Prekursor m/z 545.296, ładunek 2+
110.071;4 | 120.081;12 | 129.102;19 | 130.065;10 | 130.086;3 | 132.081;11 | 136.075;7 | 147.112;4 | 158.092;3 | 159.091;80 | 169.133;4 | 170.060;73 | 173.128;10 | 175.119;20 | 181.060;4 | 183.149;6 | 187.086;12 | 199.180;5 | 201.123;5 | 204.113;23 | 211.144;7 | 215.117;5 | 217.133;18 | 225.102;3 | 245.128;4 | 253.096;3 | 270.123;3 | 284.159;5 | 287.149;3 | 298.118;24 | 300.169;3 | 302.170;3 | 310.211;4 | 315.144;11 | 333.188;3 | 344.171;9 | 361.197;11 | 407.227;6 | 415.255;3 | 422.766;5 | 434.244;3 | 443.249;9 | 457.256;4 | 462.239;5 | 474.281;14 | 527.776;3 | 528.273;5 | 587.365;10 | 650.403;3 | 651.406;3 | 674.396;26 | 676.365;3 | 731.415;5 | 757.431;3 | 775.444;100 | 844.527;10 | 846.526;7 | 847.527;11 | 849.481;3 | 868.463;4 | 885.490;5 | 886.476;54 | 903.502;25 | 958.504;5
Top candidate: WQTSIIWR
ID confidence: confident, 99%
Modifications: none
Theoretical neutral mass: 1088.5767 Da
Explained intensity: 57%
Bond coverage: 7 of 7
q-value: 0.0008
Measured neutral mass: 1088.577 Da
Residues the ladder does not order: none
Peak labels:
ion	m/z
y6	775.444
immonium W	159.091
y7-17	886.476
y5	674.396
y7	903.502
b2-17	298.118
y1	175.119
y3	474.281
y2	361.197
b2	315.144
int SI-28	173.128
y4	587.365
y2-17	344.171
y7-18^2+	443.249
y7-18	885.490
int SI	201.123
int TSI-18	284.159
y3-17	457.256
y6-18	757.431
a2	287.149
int TSI	302.170
int IW	300.169
int TSII	415.255
y1-17	158.092

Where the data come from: Experimental condition: organism: microbial mat metagenome (Epsilon- and Gammaproteobacteria); material: filamentous microbial biofilm; setting: shallow-water marine gas vent, about 3 m depth; extract: total protein, Laemmli buffer and urea, in-gel trypsin digest; method: label-free nanoLC-MS/MS, C18, Q Exactive HF, data-dependent acquisition. The protease used was trypsin.